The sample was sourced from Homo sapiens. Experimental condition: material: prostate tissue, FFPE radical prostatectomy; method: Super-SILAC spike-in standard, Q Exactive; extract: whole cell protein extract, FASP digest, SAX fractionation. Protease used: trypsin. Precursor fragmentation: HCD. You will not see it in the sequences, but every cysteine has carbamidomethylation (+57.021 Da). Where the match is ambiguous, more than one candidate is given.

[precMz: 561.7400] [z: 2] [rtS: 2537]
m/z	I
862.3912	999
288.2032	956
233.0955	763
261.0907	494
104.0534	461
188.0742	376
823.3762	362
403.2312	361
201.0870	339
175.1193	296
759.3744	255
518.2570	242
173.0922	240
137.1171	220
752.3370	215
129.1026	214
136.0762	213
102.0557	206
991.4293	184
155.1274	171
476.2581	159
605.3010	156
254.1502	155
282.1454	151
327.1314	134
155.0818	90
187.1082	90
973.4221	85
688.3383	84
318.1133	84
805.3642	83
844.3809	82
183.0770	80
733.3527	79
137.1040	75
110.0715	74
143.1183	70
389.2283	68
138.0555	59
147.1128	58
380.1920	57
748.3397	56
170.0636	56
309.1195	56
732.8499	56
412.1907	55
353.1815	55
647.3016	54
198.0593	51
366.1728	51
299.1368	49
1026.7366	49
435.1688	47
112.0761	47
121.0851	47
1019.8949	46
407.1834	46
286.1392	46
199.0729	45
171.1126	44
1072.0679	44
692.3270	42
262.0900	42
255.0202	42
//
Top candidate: MEGGTEN(+0.98)DLR
Estimated confidence: 0.99
Modified residues: deamidation on N7; Monoisotopic mass: 1121.4659 Da; Precursor error: -0.4 ppm; Explained intensity: 51%; Bonds covered: 9 of 9; Protein: Serrate RNA effector molecule homolog (SRRT, Q9BXP5); Residues: 257-266; Protein's organism: Homo sapiens; Neutral mass: 1121.465 Da
Assigned peaks: 102.0557: imm. E, 104.0534: imm. M, 175.1193: y1, 233.0955: a2, 261.0907: b2, 288.2032: y2, 318.1133: b3, 403.2312: y3, 518.2570: y4, 647.3016: y5, 748.3397: y6, 805.3642: y7, 844.3809: y8-H2O, 862.3912: y8, 973.4221: y9-H2O, 991.4293: y9